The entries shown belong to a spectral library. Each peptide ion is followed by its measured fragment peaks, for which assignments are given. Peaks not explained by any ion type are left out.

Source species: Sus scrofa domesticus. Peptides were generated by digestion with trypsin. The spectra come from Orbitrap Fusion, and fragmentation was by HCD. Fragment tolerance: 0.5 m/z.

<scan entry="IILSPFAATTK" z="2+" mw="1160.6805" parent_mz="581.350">
<mz>120.3 147.2 199.2 227.2 248.3 340.5 349.3 368.4 420.4 427.4 491.3 638.6 717.6 718.7 735.6 736.6 804.7 822.7 823.7 935.8 936.8 1048.8</mz>
<h>7 4 100 49 6 5 5 15 11 3 12 5 7 3 42 24 5 32 17 54 28 5</h>
<label>"immonium F" "y1" "a2" "b2" "y2" "b3" "y3" "y7++" "y4" "b4" "y5" "y6" "y7-H2O" "y7-H2O M+1" "y7" "y7 M+1" "y8-H2O" "y8" "y8 M+1" "y9" "y9 M+1" "y10"</label>
</scan>
Conf.: confident, 99%

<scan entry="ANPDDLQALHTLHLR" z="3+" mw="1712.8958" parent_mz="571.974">
<mz>175.2 186.1 288.3 413.4 425.4 426.3 480.9 510.5 538.5 539.5 545.2 601.7 639.6 659.3 716.8 765.4 770.6 776.7 777.6 889.8 890.8 960.9 961.9 1088.9 1089.9</mz>
<h>36 62 17 19 30 12 31 64 41 13 21 33 72 53 68 100 14 99 47 44 31 62 33 30 19</h>
<label>"y1" "b2" "y2" "b8++" "y3" "y3 M+1" "y8++" "y13+++" "y4" "y4 M+1" "y9++" "y10++" "y5" "y11++" "y12++" "y13++" "b14++" "y6" "y6 M+1" "y7" "y7 M+1" "y8" "y8 M+1" "y9" "y9 M+1"</label>
</scan>
Conf.: confident, 99%